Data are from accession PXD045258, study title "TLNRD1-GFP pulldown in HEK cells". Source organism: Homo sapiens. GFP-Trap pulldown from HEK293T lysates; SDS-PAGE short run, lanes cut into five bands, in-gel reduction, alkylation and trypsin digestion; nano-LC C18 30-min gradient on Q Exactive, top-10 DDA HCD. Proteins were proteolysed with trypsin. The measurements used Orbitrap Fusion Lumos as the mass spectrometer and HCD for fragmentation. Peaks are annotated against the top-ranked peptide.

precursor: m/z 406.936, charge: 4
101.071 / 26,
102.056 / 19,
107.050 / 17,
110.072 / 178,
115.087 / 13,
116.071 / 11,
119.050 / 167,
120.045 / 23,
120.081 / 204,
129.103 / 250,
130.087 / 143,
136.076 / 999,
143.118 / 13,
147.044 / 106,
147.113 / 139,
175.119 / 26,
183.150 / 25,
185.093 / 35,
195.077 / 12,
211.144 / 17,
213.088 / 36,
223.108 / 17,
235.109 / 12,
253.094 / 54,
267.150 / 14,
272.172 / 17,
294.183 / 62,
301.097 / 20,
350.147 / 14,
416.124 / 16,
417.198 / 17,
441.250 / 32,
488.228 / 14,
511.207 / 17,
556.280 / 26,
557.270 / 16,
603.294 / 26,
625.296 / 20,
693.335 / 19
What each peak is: 147.113: y_1 +K; 294.183: y_2 +F; 441.250: y_3 +F; 556.280: y_4 +D; 693.335: y_5 +H; 625.296: y_9++; 417.198: y_9+++; 129.103: y_1-H2O; 130.087: y_1-NH3; 185.093: int. PD-CO; 213.088: int. PD; 253.094: int. DH; 301.097: int. HM[Dioxidation]; 350.147: int. PDH; 416.124: int. DHM[Dioxidation]; 101.071: immonium Q; 110.072: immonium H; 120.081: immonium F; 136.076: immonium Y
Peptide call: YPDHM[Dioxidation]KQHDFFK
Confidence in the match: 85%
Could also be: another sequence or form (prob. 15%)
Calculated mass: 1623.7140 Da | Bonds covered: 6 of 11